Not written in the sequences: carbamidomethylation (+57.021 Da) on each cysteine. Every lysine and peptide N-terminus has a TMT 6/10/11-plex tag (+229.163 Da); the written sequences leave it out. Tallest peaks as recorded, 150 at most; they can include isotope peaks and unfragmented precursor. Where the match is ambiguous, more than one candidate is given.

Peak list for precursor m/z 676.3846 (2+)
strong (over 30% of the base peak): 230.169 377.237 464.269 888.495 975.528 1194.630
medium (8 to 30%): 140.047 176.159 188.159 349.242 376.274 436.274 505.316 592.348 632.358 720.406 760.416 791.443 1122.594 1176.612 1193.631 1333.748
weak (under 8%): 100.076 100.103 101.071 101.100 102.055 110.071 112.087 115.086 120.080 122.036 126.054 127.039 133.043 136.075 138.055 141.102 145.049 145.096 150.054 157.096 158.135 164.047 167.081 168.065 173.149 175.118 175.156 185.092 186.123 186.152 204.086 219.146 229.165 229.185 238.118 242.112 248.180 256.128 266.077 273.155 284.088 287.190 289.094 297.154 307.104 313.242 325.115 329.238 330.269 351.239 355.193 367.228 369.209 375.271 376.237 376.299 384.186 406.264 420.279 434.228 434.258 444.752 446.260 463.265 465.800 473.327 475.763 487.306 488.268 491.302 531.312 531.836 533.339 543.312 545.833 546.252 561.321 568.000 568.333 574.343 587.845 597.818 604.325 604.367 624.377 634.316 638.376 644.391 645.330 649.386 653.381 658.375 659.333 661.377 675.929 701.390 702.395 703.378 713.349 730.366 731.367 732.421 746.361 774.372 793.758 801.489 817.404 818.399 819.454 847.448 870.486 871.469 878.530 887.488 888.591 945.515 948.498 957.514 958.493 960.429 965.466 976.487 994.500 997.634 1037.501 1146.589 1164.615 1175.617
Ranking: {"FSPAQSEK": 0.99}
Formula: C55[13C]8H100N12[15N]2O18 | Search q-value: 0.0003 | Protein: 1-phosphatidylinositol 4-kinase (NEMVEDRAFT_v1g165173, A7S165) | Order taken from the database: none
Fragment matches: 101.071 imm. Q, 102.055 imm. E, 120.080 imm. F, 157.096 internal SP-CO, 167.081 internal SP-H2O, 185.092 internal SP, 230.169 tag ion, 238.118 internal SPA-H2O, 256.128 internal SPA, 297.154 internal PAQ, 349.242 a1, 376.274 y1, 377.237 b1, 384.186 internal SPAQ, 436.274 a2, 444.752 y6++, 446.260 b2-H2O, 464.269 b2, 487.306 y2-H2O, 488.268 y7++, 505.316 y2, 543.312 b3-H2O, 561.321 b3, 574.343 y3-H2O, 592.348 y3, 604.367 a4, 632.358 b4, 702.395 y4-H2O, 703.378 y4-NH3, 720.406 y4, 732.421 a5, 760.416 b5, 791.443 y5, 819.454 a6, 847.448 b6, 870.486 y6-H2O, 871.469 y6-NH3, 888.495 y6, 948.498 a7, 957.514 y7-H2O, 975.528 y7, 976.487 b7

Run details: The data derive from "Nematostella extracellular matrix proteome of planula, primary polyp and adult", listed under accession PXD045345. The specimen is from Nematostella vectensis. Sample conditions: material: decellularized mesoglea (extracellular matrix). The digesting enzyme was trypsin. Spectra were acquired on Q Exactive.